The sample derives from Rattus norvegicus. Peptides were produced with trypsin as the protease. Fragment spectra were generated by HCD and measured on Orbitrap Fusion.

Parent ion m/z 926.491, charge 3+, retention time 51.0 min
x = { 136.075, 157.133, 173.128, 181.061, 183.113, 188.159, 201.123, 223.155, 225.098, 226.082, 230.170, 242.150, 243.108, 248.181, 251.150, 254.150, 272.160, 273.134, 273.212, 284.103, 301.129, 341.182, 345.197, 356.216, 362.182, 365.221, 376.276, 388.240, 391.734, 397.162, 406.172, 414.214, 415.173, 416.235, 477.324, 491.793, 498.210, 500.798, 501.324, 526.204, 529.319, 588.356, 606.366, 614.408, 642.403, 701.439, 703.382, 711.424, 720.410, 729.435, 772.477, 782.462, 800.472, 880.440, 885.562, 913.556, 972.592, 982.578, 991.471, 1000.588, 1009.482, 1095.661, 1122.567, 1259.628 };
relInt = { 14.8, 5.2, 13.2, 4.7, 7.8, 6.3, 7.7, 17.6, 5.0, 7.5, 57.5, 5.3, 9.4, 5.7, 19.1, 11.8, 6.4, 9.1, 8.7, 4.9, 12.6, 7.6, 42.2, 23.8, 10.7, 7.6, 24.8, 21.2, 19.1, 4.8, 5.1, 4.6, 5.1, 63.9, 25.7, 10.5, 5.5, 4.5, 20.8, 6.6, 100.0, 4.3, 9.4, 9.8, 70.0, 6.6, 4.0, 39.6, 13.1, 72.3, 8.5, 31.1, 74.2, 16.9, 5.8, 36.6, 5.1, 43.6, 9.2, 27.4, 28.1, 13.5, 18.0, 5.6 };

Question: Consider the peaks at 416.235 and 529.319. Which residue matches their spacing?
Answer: Subtraction gives 113.084, which matches the residue mass of leucine or isoleucine (L/I) (113.084).

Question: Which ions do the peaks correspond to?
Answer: immonium Y = 136.075; int(LS-CO) = 173.128; int(LS-H2O) = 183.113; int(LS) = 201.123; int(HL-CO) = 223.155; whole tag = 230.170; int(IQ) = 242.150; int(QN) = 243.108; int(HL) = 251.150; int(LSA-H2O) = 254.150; int(LSA) = 272.160; int(YH-CO) = 273.134; int(YH) = 301.129; b1 = 345.197; y1 = 376.276; a2 = 388.240; int(QNY) = 406.172; int(YHL) = 414.214; int(NYH) = 415.173; b2 = 416.235; y2 = 477.324; a3 = 501.324; b3 = 529.319; y3-H2O = 588.356; y3 = 606.366; a4 = 614.408; b4 = 642.403; a5 = 701.439; y4-NH3 = 703.382; b5-H2O = 711.424; y4 = 720.410; b5 = 729.435; a6 = 772.477; b6-H2O = 782.462; b6 = 800.472; y5 = 880.440; a7 = 885.562; b7 = 913.556; a8 = 972.592; b8-H2O = 982.578; y6-H2O = 991.471; b8 = 1000.588; y6 = 1009.482; b9-H2O = 1095.661; y7 = 1122.567; y8 = 1259.628

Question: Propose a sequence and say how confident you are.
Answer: (+229.16)-DALLSALSIQNYHLEC(+57.02)NETK(+229.16) - 99%

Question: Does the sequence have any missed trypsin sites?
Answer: No, none.

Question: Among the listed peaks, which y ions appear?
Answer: y1, y2, y3, y4, y5, y6, y7 and y8.